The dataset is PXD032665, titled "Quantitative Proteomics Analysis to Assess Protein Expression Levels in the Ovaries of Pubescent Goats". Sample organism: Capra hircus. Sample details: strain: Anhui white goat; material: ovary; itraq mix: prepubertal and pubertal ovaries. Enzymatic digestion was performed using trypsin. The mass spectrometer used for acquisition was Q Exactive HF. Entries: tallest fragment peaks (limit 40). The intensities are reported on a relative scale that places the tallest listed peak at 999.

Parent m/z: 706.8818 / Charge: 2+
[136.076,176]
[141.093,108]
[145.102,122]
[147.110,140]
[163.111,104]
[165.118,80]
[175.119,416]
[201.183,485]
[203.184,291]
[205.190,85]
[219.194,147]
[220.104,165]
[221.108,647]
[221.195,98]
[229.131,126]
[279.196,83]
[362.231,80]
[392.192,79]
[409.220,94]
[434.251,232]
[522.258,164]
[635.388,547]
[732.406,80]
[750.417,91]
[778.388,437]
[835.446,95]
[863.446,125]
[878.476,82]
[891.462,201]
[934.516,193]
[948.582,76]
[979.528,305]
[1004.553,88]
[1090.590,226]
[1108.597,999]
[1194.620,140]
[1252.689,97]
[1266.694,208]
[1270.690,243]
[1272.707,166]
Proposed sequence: [+304.2054]-ETQDILYAR
Match probability: 0.99
Other candidates: none in contention
PTMs: an iTRAQ 8-plex tag on the N-terminus
Elemental formula: C55[13C]7H101N16[15N]O20
Theoretical neutral mass: 1411.7614 Da
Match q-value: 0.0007
Neutral mass: 1411.749 Da
Residues the ladder does not order: Y7-A8
Annotation:
[136.076,176] "Y immonium"
[141.093,108] "?"
[145.102,122] "?"
[147.110,140] "?"
[163.111,104] "?"
[165.118,80] "?"
[175.119,416] "y1"
[201.183,485] "?"
[203.184,291] "?"
[205.190,85] "?"
[219.194,147] "?"
[220.104,165] "?"
[221.108,647] "?"
[221.195,98] "?"
[229.131,126] "y2-NH3"
[279.196,83] "?"
[362.231,80] "?"
[392.192,79] "y3-NH3"
[409.220,94] "y3"
[434.251,232] "b1"
[522.258,164] "?"
[635.388,547] "y5"
[732.406,80] "y6-H2O"
[750.417,91] "y6"
[778.388,437] "b4"
[835.446,95] "?"
[863.446,125] "?"
[878.476,82] "y7"
[891.462,201] "b5"
[934.516,193] "?"
[948.582,76] "?"
[979.528,305] "y8"
[1004.553,88] "b6"
[1090.590,226] "?"
[1108.597,999] "?"
[1194.620,140] "?"
[1252.689,97] "?"
[1266.694,208] "?"
[1270.690,243] "?"
[1272.707,166] "?"